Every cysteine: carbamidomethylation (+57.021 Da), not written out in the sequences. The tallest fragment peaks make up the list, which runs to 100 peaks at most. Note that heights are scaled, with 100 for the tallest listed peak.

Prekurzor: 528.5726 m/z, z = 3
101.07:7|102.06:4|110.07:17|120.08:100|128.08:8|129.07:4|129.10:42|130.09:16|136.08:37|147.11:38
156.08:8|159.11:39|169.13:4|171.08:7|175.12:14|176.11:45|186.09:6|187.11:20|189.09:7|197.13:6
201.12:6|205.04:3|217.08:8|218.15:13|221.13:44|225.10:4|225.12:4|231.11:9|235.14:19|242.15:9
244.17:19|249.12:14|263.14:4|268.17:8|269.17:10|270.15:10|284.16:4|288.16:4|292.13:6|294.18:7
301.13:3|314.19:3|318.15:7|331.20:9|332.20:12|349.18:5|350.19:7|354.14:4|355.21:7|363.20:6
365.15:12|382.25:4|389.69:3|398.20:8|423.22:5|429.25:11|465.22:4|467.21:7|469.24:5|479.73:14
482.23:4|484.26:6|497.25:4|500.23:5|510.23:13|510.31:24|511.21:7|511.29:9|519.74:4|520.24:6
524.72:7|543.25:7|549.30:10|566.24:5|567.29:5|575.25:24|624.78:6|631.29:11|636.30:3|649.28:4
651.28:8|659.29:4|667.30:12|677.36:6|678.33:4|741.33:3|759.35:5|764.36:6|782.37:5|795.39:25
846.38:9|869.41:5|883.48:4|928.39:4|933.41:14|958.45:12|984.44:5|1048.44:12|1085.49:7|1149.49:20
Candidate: FTSVTDSSQM(ox)EHAK
ID confidence: 99%
PTMs: oxidation on M10 | Chemical formula: C65H102N18O26S | Calculated mass: 1582.6933 Da | Error: +1.7 ppm | Explained intensity: 44% | Protein match: Nebulin-related-anchoring protein (NRAP, Q86VF7) | Protein's organism: Homo sapiens | Precursor neutral mass: 1582.696 Da | Order not fixed by the main ion series: F1-T2, M10-H12
Identified fragments: 147.11 y1; 218.15 y2; 631.29 y5; 759.35 y6; 846.38 y7; 933.41 y8; 467.21 y8(2+); 1048.44 y9; 524.72 y9(2+); 1149.49 y10; 575.25 y10(2+); 624.78 y11(2+); 249.12 b2; 129.10 y1-H2O; 130.09 y1-NH3; 201.12 y2-NH3; 567.29 y5-CH4SO; 741.33 y6-H2O; 869.41 y8-CH4SO; 984.44 y9-CH4SO; 1085.49 y10-CH4SO; 543.25 y10-CH4SO(2+); 566.24 y10-H2O(2+); 659.29 y12-H2O(2+); 231.11 b2-H2O; 318.15 b3-H2O; 221.13 a2; 270.15 int. TSV-H2O; 288.16 int. TSV; 101.07 Imm-Q; 102.06 Imm-E; 110.07 Imm-H; 120.08 Imm-F
Likely interfering peptide: VYKEDFEK (2+), giving 263.14 b2; 423.22 y3; 667.30 y5; 782.37 b6; 795.39 y6; 958.45 y7

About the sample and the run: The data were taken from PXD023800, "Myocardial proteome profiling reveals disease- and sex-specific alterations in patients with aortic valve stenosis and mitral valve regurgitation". This one is from Homo sapiens. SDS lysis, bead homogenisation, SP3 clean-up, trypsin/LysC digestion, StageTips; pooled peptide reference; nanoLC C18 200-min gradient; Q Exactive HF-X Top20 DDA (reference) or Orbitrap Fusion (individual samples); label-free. Conditions of this sample: run type: pooled QC; method: Q Exactive HF-X, label-free data-dependent acquisition, unfractionated. The sample was digested using trypsin. The peptide ions were fragmented by HCD.